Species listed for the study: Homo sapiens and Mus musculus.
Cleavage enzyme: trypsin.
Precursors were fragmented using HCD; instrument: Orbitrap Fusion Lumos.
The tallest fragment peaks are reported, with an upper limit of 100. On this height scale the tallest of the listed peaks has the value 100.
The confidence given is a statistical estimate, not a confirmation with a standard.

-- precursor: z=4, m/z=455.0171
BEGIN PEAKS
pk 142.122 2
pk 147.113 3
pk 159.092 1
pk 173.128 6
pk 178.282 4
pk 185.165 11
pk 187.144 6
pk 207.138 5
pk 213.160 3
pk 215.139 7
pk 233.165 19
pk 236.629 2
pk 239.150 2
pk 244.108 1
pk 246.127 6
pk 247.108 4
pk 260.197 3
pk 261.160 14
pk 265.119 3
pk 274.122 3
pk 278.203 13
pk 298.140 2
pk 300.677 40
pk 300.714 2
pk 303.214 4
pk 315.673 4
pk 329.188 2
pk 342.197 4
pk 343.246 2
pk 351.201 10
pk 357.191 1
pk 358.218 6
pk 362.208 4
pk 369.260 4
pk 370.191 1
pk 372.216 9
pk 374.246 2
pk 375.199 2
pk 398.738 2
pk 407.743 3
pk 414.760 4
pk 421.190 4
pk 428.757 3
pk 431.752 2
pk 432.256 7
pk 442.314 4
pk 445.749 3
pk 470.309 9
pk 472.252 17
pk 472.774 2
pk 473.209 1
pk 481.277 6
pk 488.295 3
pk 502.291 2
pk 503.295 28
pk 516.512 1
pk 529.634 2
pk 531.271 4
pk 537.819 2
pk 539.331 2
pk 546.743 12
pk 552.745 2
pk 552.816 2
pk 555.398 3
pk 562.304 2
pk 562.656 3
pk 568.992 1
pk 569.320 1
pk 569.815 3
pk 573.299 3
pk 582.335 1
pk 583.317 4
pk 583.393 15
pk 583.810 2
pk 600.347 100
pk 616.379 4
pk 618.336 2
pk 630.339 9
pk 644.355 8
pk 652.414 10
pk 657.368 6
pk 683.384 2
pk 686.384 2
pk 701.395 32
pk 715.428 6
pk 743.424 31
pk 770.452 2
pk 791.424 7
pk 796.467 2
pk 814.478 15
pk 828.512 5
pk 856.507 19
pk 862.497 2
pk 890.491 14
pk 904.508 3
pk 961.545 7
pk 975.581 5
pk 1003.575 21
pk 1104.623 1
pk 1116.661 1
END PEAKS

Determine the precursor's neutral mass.
1816.039 Da [(m/z − 1.00728) × 4].

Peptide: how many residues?
It has 15 residues.

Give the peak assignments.
y(1) 147.113
y(2) 303.214
y(3) 432.256
y(4) 503.295
y(5) 600.347
y(5) 2+ 300.677
y(6) 701.395
y(6) 2+ 351.201
y(7) 814.478
y(7) 2+ 407.743
y(8) 961.545
y(8) 2+ 481.277
y(9) 2+ 537.819
b(2) 213.160
b(3) 369.260
b(4) 470.309
b(5) 583.393
b(6) 743.424
b(6) 2+ 372.216
b(7) 856.507
b(7) 2+ 428.757
b(8) 1003.575
b(8) 2+ 502.291
b(9) 1116.661
y(5)-H2O 582.335
y(5)-NH3 583.317
y(6)-H2O 683.384
y(6)-H2O 2+ 342.197
y(7)-H2O 796.467
y(7)-H2O 2+ 398.738
a(2) 185.165
a(4) 442.314
a(5) 555.398
a(6) 715.428
a(7) 828.512
a(8) 975.581
int(TL-CO) 187.144
int(TL) 215.139
int(LF-CO) 233.165
int(LC[Carbamidomethyl]-CO) 246.127
int(LF) 261.160
int(LC[Carbamidomethyl]) 274.122
int(PAE) 298.140
int(AER) 357.191
int(FLT) 362.208
int(LFL) 374.246
int(C[Carbamidomethyl]LF) 421.190
int(RTLC[Carbamidomethyl]) 531.271

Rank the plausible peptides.
IVRTLC[Carbamidomethyl]LFLTPAERK, 0.99

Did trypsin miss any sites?
2, after R3 and R14.

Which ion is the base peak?
m/z 600.347 is y(5): the last 5 residues (PAERK), charge 1+.

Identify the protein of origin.
Guanine nucleotide exchange factor C9orf72 (C9orf72, Q96LT7, Homo sapiens), residues 247 to 261 (not unique: other genes encoding it, 1).